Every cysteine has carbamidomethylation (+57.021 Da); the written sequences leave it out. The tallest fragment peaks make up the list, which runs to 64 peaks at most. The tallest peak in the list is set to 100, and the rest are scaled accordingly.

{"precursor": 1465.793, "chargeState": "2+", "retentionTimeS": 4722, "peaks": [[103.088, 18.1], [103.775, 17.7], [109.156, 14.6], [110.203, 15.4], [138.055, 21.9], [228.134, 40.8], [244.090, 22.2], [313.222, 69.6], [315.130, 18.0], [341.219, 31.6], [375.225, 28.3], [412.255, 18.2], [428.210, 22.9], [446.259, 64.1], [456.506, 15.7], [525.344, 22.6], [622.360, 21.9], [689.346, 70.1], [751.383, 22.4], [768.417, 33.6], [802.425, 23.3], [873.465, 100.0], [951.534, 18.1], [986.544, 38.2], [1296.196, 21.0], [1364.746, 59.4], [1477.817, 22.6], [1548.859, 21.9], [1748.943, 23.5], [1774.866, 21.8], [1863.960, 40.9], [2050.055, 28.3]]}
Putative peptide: IGGILANELSVDEAALHAAVIAINEAVEK
Reliability: almost certain, 98%
Alternative assignments: none in contention
Modified residues: none | Chemical formula: C129H216N34O43 | Theoretical neutral mass: 2929.5761 Da | Cleavages seen: 16 of 28 | Protein: Ras GTPase-activating-like protein IQGAP2 (IQGAP2, Q13576) | Location: 199-227 | Species: Homo sapiens | Residues whose order the peaks leave open: I1-G3, L5-A6, N7-E8, S10-V11, E13-A14, H17-V20, N24-E25, V27-K29
Assignments: b3+ at 228.134 | internal NE at 244.090 | a4+ at 313.222 | internal ANE at 315.130 | b4+ at 341.219 | y3+ at 375.225 | internal ILAN at 412.255 | internal LANE at 428.210 | y4+ at 446.259 | b6+ at 525.344 | b7-NH3+ at 622.360 | y6+ at 689.346 | b8-NH3+ at 751.383 | b8+ at 768.417 | y7+ at 802.425 | y8+ at 873.465 | y9+ at 986.544 | y13+ at 1364.746 | y14+ at 1477.817 | y15+ at 1548.859 | y17+ at 1748.943 | y18+ at 1863.960 | y20+ at 2050.055

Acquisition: The analysed material came from Homo sapiens. Conditions of this sample: run type: fraction series; material: kidney cortex biopsy, pooled; fraction: gel slice 05. The peptides come from proteins digested with trypsin. Run on Q Exactive HF.